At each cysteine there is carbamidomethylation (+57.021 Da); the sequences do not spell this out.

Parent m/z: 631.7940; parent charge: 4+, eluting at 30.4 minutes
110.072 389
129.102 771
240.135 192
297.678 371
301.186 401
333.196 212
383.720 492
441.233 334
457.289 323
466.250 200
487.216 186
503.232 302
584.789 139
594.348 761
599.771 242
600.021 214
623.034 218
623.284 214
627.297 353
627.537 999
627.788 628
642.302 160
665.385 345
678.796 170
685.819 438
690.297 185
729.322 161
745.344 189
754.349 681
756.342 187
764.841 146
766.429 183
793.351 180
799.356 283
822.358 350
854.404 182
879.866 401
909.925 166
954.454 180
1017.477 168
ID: KENDMAQSLHSDTADDTAHRPGK - near certain
Modifications: none
Organism: Homo sapiens
Order not shown by the fragments: N3-D4, M5-Q7, S8-L9, P21-G22
Fragment assignments: 110.072 immonium H, 129.102 y1-18, 240.135 b2-18, 297.678 y5^2+, 301.186 y3, 333.196 y6^2+, 383.720 y7^2+, 441.233 y8^2+, 457.289 y4, 466.250 internal TAHR, 487.216 b4, 503.232 y14^3+, 584.789 y11^2+, 594.348 y5, 599.771 y22^4+, 600.021 y22^4+ isotope, 627.537 prec-17^4+, 627.788 prec-17^4+ isotope, 642.302 y12^2+, 665.385 y6, 678.796 b12^2+, 685.819 y13^2+, 729.322 b13^2+, 745.344 y14-18^2+, 754.349 y14^2+, 756.342 y21^3+, 764.841 b14^2+, 766.429 y7, 793.351 b22^3+, 799.356 y22^3+, 822.358 b15^2+, 854.404 y16^2+, 879.866 b16^2+, 909.925 y17-17^2+, 1017.477 b9

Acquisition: This one is from Homo sapiens. The peptides result from digestion with trypsin. Fragmentation technique: HCD.